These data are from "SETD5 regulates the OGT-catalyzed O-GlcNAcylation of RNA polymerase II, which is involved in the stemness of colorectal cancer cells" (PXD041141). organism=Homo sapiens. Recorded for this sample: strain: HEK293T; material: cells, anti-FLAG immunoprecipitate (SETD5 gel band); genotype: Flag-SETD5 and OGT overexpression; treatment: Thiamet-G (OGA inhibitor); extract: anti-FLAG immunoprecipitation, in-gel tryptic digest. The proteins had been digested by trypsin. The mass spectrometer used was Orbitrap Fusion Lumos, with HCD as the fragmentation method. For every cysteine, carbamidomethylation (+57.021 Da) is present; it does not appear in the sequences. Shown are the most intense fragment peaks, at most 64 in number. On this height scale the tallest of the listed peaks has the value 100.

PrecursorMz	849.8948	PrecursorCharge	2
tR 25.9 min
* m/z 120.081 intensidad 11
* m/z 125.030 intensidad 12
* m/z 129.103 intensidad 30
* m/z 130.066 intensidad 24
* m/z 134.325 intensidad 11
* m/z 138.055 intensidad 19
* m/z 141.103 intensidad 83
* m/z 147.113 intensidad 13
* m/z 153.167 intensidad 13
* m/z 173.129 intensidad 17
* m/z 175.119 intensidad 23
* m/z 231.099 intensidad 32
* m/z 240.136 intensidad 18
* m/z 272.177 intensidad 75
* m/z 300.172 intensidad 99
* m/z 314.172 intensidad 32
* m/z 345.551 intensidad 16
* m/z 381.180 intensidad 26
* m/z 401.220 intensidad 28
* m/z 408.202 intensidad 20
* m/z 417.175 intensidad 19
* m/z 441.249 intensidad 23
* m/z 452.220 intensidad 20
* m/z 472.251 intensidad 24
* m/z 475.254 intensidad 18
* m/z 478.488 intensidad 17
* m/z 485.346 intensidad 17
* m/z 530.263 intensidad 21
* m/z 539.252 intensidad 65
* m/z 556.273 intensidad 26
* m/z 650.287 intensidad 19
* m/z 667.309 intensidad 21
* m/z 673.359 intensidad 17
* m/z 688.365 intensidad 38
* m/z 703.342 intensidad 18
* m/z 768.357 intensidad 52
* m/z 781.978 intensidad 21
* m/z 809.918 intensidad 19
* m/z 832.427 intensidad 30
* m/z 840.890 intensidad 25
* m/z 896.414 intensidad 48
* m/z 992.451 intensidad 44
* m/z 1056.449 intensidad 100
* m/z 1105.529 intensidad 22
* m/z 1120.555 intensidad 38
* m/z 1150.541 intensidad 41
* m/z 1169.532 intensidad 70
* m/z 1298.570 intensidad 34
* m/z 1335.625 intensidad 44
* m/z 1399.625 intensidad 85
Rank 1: LWTELCQTQSAM(ox)SK
Confidence: 0.99
Elemental formula: C71H115N19O25S2; Calculated monoisotopic mass: 1697.7753 Da; Error: -0.1 ppm; Backbone bonds with an ion: 11 of 13; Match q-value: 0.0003; Source protein: Ubiquitin carboxyl-terminal hydrolase 34 (USP34, Q70CQ2); Location: 3188-3201; Observed mass: 1697.775 Da; Order not shown by the fragments: L1-W2, M12-S13
Annotated peaks:
* m/z 120.081 intensidad 11 <unknown>
* m/z 125.030 intensidad 12 <unknown>
* m/z 129.103 intensidad 30 <y1-H2O>
* m/z 130.066 intensidad 24 <unknown>
* m/z 134.325 intensidad 11 <unknown>
* m/z 138.055 intensidad 19 <unknown>
* m/z 141.103 intensidad 83 <unknown>
* m/z 147.113 intensidad 13 <y1>
* m/z 153.167 intensidad 13 <unknown>
* m/z 173.129 intensidad 17 <unknown>
* m/z 175.119 intensidad 23 <unknown>
* m/z 231.099 intensidad 32 <internal TE>
* m/z 240.136 intensidad 18 <unknown>
* m/z 272.177 intensidad 75 <a2>
* m/z 300.172 intensidad 99 <b2>
* m/z 314.172 intensidad 32 <unknown>
* m/z 345.551 intensidad 16 <unknown>
* m/z 381.180 intensidad 26 <y3>
* m/z 401.220 intensidad 28 <b3>
* m/z 408.202 intensidad 20 <unknown>
* m/z 417.175 intensidad 19 <internal WTE>
* m/z 441.249 intensidad 23 <unknown>
* m/z 452.220 intensidad 20 <y4>
* m/z 472.251 intensidad 24 <unknown>
* m/z 475.254 intensidad 18 <y5-CH4SO>
* m/z 478.488 intensidad 17 <unknown>
* m/z 485.346 intensidad 17 <unknown>
* m/z 530.263 intensidad 21 <b4>
* m/z 539.252 intensidad 65 <y5>
* m/z 556.273 intensidad 26 <unknown>
* m/z 650.287 intensidad 19 <y6-NH3>
* m/z 667.309 intensidad 21 <y6>
* m/z 673.359 intensidad 17 <unknown>
* m/z 688.365 intensidad 38 <unknown>
* m/z 703.342 intensidad 18 <unknown>
* m/z 768.357 intensidad 52 <y7>
* m/z 781.978 intensidad 21 <unknown>
* m/z 809.918 intensidad 19 <unknown>
* m/z 832.427 intensidad 30 <unknown>
* m/z 840.890 intensidad 25 <precursor-H2O(2+)>
* m/z 896.414 intensidad 48 <y8>
* m/z 992.451 intensidad 44 <y9-CH4SO>
* m/z 1056.449 intensidad 100 <y9>
* m/z 1105.529 intensidad 22 <y10-CH4SO>
* m/z 1120.555 intensidad 38 <unknown>
* m/z 1150.541 intensidad 41 <unknown>
* m/z 1169.532 intensidad 70 <y10>
* m/z 1298.570 intensidad 34 <y11>
* m/z 1335.625 intensidad 44 <y12-CH4SO>
* m/z 1399.625 intensidad 85 <y12>